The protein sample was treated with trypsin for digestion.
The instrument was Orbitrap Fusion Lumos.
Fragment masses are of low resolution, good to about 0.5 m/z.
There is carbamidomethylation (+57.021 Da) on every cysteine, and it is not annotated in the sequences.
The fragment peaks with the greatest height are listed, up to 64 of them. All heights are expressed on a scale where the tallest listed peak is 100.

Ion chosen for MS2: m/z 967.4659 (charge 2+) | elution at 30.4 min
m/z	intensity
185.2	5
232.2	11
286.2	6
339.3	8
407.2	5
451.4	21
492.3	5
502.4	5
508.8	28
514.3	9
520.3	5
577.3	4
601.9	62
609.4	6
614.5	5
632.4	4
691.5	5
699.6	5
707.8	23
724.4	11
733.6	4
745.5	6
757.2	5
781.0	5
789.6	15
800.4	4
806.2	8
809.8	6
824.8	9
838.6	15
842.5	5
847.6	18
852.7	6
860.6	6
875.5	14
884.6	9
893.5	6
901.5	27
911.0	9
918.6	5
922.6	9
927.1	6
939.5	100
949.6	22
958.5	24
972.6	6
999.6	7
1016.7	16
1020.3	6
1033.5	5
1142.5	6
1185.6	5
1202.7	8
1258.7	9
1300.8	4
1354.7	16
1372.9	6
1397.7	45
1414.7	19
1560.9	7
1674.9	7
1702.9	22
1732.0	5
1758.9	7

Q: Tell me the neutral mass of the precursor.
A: The m/z less the proton mass (1.00728), all multiplied by 2, is 1932.917 Da.

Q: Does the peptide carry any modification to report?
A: No.

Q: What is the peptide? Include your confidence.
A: IATAYPDADDLREAAEGR - 0.99

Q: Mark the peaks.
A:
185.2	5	b2
232.2	11	y2
286.2	6	b3
339.3	8	b4-18
407.2	5	?
451.4	21	?
492.3	5	a5
502.4	5	b5-18
508.8	28	y9^2
514.3	9	?
520.3	5	b5
577.3	4	?
601.9	62	y11^2
609.4	6	?
614.5	5	?
632.4	4	y6
691.5	5	?
699.6	5	?
707.8	23	?
724.4	11	?
733.6	4	?
745.5	6	?
757.2	5	?
781.0	5	?
789.6	15	y14^2
800.4	4	?
806.2	8	?
809.8	6	?
824.8	9	y15^2
838.6	15	?
842.5	5	?
847.6	18	?
852.7	6	?
860.6	6	?
875.5	14	y16^2
884.6	9	y8-17
893.5	6	?
901.5	27	y8
911.0	9	y17^2
918.6	5	b9
922.6	9	?
927.1	6	?
939.5	100	?
949.6	22	?
958.5	24	precursor-18^2
972.6	6	?
999.6	7	y9-17
1016.7	16	y9
1020.3	6	?
1033.5	5	b10
1142.5	6	?
1185.6	5	y11-17
1202.7	8	y11
1258.7	9	?
1300.8	4	y12-17
1354.7	16	?
1372.9	6	?
1397.7	45	y13-17
1414.7	19	y13
1560.9	7	y14-17
1674.9	7	a16
1702.9	22	b16
1732.0	5	?
1758.9	7	?

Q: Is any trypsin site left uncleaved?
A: Missed cleavage count: 1; located after R12.

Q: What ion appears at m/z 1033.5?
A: The ion observed at m/z 1033.5 is b10. It represents the first 10 residues (IATAYPDADD), charge 1+.